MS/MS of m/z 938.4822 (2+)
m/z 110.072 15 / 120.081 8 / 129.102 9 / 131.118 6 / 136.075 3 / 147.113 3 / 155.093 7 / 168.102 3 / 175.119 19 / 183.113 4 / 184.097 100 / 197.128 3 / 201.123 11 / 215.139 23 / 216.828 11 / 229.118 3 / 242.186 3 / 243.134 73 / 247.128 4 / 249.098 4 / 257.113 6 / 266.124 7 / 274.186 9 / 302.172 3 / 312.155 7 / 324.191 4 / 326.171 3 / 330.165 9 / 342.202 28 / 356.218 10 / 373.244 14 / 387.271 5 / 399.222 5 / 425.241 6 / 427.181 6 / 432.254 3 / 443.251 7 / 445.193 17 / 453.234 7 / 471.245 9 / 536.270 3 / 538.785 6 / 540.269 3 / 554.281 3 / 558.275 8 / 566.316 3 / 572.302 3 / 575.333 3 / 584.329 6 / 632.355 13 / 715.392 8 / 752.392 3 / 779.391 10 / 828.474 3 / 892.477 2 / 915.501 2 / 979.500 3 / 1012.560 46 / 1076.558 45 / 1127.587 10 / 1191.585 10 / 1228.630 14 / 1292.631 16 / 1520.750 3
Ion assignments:
* 175.119 = y1 +R
* 274.186 = y2 +V
* 387.271 = y3 +I
* 575.333 = y5 +GM
* 632.355 = y6 +G
* 779.391 = y7 +M[Oxidation]
* 892.477 = y8 +I
* 979.500 = y9 +S
* 1076.558 = y10 +P
* 538.785 = y10 2+
* 1191.585 = y11 +D
* 1292.631 = y12 +T
* 1520.750 = y13 +K[Succinyl]
* 243.134 = b2 +LE
* 356.218 = b3 +I
* 584.329 = b4 +K[Succinyl]
* 715.392 = y7-CH4SO
* 828.474 = y8-CH4SO
* 915.501 = y9-CH4SO
* 1012.560 = y10-CH4SO
* 1127.587 = y11-CH4SO
* 1228.630 = y12-CH4SO
* 566.316 = b4-H2O
* 215.139 = a2
* 425.241 = IK[Succinyl]T-H2O internal
* 427.181 = K[Succinyl]TD-H2O internal
* 443.251 = IK[Succinyl]T internal
* 445.193 = K[Succinyl]TD internal
* 453.234 = EIK[Succinyl]-H2O internal
* 471.245 = EIK[Succinyl] internal
* 558.275 = IK[Succinyl]TD internal
Match: LEIK[Succinyl]TDPSIM[Oxidation]GGMIVR (0.99)
Mods: succinylation on K4 and oxidation on M10
Molecular formula: C80H138N20O27S2
Calculated monoisotopic mass: 1874.9482 Da
Precursor mass error: +0.9 ppm
Matched intensity: 57%
Backbone bonds with an ion: 13 of 15
Protein match: ATP synthase peripheral stalk subunit OSCP, mitochondrial (Atp5po, Q9DB20)
Position in protein: 173-188
Observed mass: 1874.950 Da

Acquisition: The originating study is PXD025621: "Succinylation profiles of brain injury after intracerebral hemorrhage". Species of origin: Mus musculus. Sample details: strain: C57BL/6; material: brain tissue; treatment: sham (saline injection); time: 3 days after surgery; extract: succinyllysine-enriched peptides. Proteins were cut into peptides with trypsin. Fragmentation: HCD; instrument: Q Exactive HF.